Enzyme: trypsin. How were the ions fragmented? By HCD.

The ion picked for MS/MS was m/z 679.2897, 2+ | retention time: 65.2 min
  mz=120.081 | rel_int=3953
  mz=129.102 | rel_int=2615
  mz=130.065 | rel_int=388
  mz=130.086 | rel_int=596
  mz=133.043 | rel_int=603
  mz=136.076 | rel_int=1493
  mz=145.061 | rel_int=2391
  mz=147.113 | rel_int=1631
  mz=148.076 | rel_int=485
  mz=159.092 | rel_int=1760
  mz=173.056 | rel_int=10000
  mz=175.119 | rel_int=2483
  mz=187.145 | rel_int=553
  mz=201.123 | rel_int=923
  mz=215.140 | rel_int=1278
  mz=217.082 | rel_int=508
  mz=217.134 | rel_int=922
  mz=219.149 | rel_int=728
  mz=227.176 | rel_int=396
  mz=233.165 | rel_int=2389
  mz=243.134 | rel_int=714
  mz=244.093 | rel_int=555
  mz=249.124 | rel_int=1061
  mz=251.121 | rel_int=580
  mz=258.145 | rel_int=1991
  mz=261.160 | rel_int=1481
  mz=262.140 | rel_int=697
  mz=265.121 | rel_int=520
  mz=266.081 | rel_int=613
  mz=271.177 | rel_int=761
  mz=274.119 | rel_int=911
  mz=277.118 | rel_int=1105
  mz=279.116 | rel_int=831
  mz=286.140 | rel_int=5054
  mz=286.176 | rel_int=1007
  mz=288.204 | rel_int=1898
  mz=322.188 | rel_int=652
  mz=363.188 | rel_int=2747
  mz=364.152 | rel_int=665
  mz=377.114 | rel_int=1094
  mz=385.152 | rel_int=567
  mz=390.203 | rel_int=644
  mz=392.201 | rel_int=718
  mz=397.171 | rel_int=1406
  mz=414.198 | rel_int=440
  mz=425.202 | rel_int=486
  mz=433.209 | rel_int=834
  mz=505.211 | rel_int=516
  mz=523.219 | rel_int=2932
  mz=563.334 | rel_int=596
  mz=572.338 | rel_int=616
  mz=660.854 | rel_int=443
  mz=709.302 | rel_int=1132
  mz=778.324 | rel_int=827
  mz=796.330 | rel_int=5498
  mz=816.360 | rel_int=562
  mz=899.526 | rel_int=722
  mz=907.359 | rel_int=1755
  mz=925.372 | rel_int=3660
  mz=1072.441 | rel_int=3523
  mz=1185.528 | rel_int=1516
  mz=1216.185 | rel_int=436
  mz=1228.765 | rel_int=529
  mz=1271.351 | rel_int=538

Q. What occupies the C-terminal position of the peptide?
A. Lysine, K.

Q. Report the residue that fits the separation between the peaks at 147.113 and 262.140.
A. For a gap of 115.027, the match is aspartate (D), with residue mass 115.027.

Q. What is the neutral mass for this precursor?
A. The calculation (m/z − 1.00728) × 2 returns 1356.565 Da.

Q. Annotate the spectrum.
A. b1 (173.056), y6 (796.330), b2 (286.140), immonium F (120.081), y7 (925.372), y8 (1072.441), y4 (523.219), y3 (363.188), y1-H2O (129.102), a1 (145.061), internal-LF-CO (233.165), a2 (258.145), immonium W (159.092), y7-H2O (907.359), y1 (147.113), y9 (1185.528), internal-LF (261.160), y5 (709.302), internal-FE (277.118), internal-C[+57.0215]TD (377.114), internal-FE-CO (249.124), internal-SW (274.119), b3 (433.209), y6-H2O (778.324), y2 (262.140), internal-FES (364.152), internal-LFE (390.203), immonium C(cam) (133.043), y1-NH3 (130.086), y4-H2O (505.211), internal-ES (217.082)

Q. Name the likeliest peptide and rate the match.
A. [+43.0058]-ELFESWC[+57.0215]TDK
Match confidence: very high, 99%

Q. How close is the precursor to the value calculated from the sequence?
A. Expected m/z 679.2901; deviation -0.6 ppm.

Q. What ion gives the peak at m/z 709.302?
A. m/z 709.302 represents y5, namely the last 5 residues (WCTDK), charge 1+.